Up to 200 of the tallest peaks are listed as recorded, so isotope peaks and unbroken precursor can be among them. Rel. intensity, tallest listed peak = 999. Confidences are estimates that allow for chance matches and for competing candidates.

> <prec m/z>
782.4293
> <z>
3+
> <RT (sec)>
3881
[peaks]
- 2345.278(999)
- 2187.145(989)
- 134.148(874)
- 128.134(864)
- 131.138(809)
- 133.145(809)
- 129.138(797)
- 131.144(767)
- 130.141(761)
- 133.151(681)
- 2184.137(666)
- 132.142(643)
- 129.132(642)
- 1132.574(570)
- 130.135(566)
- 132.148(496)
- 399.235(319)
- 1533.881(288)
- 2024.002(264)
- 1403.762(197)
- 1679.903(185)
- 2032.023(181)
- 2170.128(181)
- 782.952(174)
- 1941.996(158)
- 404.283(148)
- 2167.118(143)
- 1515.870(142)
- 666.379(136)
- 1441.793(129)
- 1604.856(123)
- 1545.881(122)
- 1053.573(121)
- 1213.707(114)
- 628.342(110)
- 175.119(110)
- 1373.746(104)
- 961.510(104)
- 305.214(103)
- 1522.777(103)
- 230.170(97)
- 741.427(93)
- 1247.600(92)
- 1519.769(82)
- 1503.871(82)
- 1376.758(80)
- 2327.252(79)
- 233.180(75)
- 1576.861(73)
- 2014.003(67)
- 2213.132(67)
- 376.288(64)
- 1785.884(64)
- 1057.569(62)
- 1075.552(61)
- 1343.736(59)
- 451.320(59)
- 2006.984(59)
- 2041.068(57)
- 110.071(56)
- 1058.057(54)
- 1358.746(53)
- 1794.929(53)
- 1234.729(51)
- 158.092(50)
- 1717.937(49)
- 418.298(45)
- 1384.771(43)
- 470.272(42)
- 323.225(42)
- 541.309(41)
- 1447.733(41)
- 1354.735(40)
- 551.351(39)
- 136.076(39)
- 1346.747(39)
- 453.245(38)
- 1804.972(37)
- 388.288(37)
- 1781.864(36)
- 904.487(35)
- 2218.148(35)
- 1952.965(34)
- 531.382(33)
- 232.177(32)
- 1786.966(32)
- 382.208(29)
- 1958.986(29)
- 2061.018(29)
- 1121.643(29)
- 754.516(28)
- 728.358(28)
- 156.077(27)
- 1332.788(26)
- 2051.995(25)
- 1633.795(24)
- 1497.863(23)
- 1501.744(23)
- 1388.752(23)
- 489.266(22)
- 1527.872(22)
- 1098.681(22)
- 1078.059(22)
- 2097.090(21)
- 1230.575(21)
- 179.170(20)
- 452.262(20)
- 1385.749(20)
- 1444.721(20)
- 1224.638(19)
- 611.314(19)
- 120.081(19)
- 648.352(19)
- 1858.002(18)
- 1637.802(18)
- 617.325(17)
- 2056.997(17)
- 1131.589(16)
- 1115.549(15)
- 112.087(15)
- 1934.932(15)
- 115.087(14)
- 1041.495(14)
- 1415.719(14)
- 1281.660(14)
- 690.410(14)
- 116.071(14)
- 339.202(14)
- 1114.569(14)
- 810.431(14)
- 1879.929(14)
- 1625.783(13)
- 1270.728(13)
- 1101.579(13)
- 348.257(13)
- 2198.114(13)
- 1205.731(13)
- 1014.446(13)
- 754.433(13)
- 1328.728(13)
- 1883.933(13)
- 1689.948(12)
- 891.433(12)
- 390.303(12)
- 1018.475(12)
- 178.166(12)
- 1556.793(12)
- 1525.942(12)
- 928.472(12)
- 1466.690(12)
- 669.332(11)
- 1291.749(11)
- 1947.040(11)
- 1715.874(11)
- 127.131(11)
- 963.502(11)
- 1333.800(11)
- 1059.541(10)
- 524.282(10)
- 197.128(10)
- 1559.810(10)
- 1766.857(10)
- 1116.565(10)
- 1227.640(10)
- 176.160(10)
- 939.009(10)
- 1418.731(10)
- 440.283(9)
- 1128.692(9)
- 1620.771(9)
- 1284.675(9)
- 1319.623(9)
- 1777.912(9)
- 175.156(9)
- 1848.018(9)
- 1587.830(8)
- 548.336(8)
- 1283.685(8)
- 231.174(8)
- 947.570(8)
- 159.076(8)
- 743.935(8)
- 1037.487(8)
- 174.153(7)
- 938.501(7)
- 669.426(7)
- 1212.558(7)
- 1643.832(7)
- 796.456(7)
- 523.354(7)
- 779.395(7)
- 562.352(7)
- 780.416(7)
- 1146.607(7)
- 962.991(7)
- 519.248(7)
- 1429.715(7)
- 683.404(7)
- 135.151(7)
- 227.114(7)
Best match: [+304.2071]-VFDK[+304.2071]DGNGYISAAE[-18.0106]LR
Posterior probability: 90%
Alternatives: -
Modified residues: a TMTpro tag on the N-terminus, a TMTpro tag on K4 and dehydration on E14 | Elemental formula: C93[13C]14H167N23[15N]4O31 | Precursor error: -0.5 ppm | Bonds covered: 14 of 15 | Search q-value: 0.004 | Measured neutral mass: 2344.266 Da | Residues whose order the peaks leave open: E14-L15
Explained peaks:
| m/z | ion |
|---|---|
| 112.087 | immonium R-NH3 |
| 120.081 | immonium F |
| 127.131 | tag reporter |
| 128.134 | tag reporter |
| 129.132 | tag reporter |
| 129.138 | tag reporter |
| 130.135 | tag reporter |
| 130.141 | tag reporter |
| 131.138 | tag reporter |
| 131.144 | tag reporter |
| 132.142 | tag reporter |
| 132.148 | tag reporter |
| 133.145 | tag reporter |
| 133.151 | tag reporter |
| 134.148 | tag reporter |
| 135.151 | tag reporter |
| 136.076 | immonium Y |
| 158.092 | y1-NH3 |
| 175.119 | y1 |
| 305.214 | whole tag |
| 376.288 | a1 |
| 382.208 | y3-NH3 |
| 399.235 | y3 |
| 404.283 | b1 |
| 452.262 | y4-H2O |
| 453.245 | y4-NH3 |
| 470.272 | y4 |
| 523.354 | a2 |
| 524.282 | y5-NH3 |
| 541.309 | y5 |
| 551.351 | b2 |
| 611.314 | y6-NH3 |
| 628.342 | y6 |
| 666.379 | b3 |
| 741.427 | y7 |
| 810.431 | internal-FDK[+304.2071]D |
| 904.487 | y8 |
| 938.501 | b12(2+) |
| 939.009 | b12(2+) 13C |
| 961.510 | y9 |
| 962.991 | y15-NH3(2+) |
| 1075.552 | y10 |
| 1098.681 | b4 |
| 1114.569 | y11-H2O |
| 1115.549 | y11-NH3 |
| 1132.574 | y11 |
| 1213.707 | b5 |
| 1230.575 | y12-NH3 |
| 1247.600 | y12 |
| 1270.728 | b6 |
| 1384.771 | b7 |
| 1441.793 | b8 |
| 1576.861 | a9 |
| 1587.830 | b9-NH3 |
| 1604.856 | b9 |
| 1679.903 | y13 |
| 1689.948 | a10 |
| 1717.937 | b10 |
| 1777.912 | y14-NH3 |
| 1786.966 | b11-H2O |
| 1794.929 | y14 |
| 1804.972 | b11 |
| 1858.002 | b12-H2O |
| 1941.996 | y15 |
| 1947.040 | b13 |
| 2041.068 | b14-NH3 |
| 2345.278 | precursor |

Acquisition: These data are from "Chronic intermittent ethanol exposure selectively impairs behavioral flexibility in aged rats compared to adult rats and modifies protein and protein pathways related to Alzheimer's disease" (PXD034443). Sample origin: Rattus norvegicus. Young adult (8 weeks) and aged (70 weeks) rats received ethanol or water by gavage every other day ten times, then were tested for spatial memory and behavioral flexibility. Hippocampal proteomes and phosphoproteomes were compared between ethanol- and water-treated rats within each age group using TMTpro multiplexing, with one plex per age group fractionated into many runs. Conditions of this sample: material: hippocampus; time: aged (70 weeks old at start); tmt mix: ethanol gavage and water gavage rats; fraction: 11. The protease here was trypsin. MS/MS acquired on Q Exactive HF.